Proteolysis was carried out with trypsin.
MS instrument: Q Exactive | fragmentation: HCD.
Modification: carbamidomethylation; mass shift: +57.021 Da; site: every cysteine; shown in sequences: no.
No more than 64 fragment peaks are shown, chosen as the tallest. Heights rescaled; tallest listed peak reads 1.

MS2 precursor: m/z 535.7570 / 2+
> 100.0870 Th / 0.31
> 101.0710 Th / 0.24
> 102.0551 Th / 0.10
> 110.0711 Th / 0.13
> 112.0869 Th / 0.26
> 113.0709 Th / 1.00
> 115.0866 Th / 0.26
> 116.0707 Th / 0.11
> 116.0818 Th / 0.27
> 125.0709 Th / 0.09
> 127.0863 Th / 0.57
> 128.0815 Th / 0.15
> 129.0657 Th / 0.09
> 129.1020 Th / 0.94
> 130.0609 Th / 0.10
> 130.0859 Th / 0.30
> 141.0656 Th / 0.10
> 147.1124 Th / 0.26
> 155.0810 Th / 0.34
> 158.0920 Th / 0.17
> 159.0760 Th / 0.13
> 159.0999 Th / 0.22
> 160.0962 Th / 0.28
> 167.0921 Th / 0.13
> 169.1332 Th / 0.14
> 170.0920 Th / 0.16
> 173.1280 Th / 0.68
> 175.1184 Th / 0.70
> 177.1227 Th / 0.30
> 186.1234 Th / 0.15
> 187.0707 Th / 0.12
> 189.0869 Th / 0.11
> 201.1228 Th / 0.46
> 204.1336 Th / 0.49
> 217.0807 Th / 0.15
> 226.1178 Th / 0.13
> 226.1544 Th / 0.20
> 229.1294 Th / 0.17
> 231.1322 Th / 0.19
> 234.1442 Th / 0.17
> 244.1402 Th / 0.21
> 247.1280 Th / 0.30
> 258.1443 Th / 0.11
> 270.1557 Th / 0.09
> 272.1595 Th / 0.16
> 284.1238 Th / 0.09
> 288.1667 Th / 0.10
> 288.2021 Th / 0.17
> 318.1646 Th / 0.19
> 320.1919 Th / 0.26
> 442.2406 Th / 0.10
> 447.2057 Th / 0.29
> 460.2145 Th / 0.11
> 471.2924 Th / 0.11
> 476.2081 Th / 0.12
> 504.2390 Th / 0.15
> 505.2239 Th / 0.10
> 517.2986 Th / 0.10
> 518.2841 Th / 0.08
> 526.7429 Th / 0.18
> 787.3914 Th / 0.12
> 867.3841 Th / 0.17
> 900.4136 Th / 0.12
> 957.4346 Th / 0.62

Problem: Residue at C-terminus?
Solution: Lysine (K)

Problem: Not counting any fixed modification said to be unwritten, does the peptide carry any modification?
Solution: Negative.

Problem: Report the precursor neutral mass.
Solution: 1069.499 Da = 2 × (m/z − 1.00728).

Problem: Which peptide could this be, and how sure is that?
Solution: GPEGPKGEDGK [98%]

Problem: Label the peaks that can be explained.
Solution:
immonium E 102.0551
a2 127.0863
y1-H2O 129.1020
y1-NH3 130.0859
y1 147.1124
b2 155.0810
y2-H2O 186.1234
y2 204.1336
b3 284.1238
y5 505.2239
y8 787.3914
b9 867.3841

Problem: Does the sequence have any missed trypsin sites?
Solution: The chain stayed uncut after K6, which makes 1.